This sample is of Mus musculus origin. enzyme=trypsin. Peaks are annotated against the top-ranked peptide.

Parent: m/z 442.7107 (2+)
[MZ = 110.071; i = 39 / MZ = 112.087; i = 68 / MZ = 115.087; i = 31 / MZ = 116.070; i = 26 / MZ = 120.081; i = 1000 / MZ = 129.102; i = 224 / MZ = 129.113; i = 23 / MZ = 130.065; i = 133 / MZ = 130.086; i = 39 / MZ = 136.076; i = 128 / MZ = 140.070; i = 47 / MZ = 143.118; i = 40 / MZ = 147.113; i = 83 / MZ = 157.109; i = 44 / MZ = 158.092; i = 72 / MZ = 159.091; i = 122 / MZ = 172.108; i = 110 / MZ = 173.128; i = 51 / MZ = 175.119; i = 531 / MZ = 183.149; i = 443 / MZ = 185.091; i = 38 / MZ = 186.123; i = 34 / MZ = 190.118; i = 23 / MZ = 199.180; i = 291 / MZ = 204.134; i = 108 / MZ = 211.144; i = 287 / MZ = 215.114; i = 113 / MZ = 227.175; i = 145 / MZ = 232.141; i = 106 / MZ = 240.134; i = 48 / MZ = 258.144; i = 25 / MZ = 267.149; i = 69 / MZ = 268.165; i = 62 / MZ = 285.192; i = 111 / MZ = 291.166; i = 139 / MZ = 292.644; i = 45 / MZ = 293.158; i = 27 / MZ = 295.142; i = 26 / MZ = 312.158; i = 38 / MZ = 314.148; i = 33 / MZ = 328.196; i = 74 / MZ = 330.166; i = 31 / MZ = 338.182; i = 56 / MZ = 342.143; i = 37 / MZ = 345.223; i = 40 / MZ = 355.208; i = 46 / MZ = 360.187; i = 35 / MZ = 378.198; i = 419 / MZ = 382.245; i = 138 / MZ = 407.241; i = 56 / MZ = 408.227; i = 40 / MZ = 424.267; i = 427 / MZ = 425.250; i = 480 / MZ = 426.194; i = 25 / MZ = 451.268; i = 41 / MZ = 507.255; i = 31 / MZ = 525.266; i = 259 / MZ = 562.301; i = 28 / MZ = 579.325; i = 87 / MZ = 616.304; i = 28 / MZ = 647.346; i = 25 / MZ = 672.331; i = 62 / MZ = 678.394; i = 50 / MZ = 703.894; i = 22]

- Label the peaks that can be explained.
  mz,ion
147.113,y1
204.134,y2
291.166,y3
378.198,y4
525.266,y5
672.331,y6
129.102,y1-H2O
130.086,y1-NH3
186.123,y2-H2O
360.187,y4-H2O
507.255,y5-H2O
342.143,b3-H2O
185.091,a2
120.081,imm. F

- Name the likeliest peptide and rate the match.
  1) (pyro)-QTFFSSGK | firm

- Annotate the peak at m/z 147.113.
  m/z 147.113 = y1; the last residue (K), charge 1+.

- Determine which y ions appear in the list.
  y1, y2, y3, y4, y5 and y6.